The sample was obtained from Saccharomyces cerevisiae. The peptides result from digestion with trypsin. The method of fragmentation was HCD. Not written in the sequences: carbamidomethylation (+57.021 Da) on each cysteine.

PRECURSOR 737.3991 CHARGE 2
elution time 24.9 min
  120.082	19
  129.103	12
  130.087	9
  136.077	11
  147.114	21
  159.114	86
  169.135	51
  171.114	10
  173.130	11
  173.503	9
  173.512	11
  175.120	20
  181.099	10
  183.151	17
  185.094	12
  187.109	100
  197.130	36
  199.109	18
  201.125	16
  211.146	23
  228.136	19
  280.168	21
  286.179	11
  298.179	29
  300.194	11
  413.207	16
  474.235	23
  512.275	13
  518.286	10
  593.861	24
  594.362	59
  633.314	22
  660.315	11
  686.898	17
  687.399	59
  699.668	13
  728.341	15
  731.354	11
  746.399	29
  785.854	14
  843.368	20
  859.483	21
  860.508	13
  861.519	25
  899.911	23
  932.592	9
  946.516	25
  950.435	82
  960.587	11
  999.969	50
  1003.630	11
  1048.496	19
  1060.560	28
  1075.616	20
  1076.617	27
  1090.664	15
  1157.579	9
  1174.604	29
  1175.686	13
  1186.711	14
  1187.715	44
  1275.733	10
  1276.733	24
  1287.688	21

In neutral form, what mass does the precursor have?
M = (m/z − 1.00728) × 2 = 1472.784 Da.

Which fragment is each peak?
y1 at 147.114 | y4 at 518.286 | y5 at 633.314 | y6 at 746.399 | y7 at 859.483 | y8 at 946.516 | y9 at 1060.560 | y10 at 1174.604 | y11 at 1287.688 | b2 at 187.109 | b3 at 300.194 | y1-H2O at 129.103 | y1-NH3 at 130.087 | y10-NH3 at 1157.579 | a2 at 159.114

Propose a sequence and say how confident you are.
SVLNNSLLDELEK
Match confidence: high

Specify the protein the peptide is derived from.
Kynurenine 3-monooxygenase (BNA4, P38169), residues 110 to 122.

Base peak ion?
The ion b2 gives the peak at m/z 187.109; it corresponds to the first 2 residues (SV), charge 1+.

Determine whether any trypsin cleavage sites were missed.
Zero missed sites.

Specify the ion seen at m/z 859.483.
m/z: 859.483 | Ion: y7 | Description: the last 7 residues (LLDELEK), charge 1+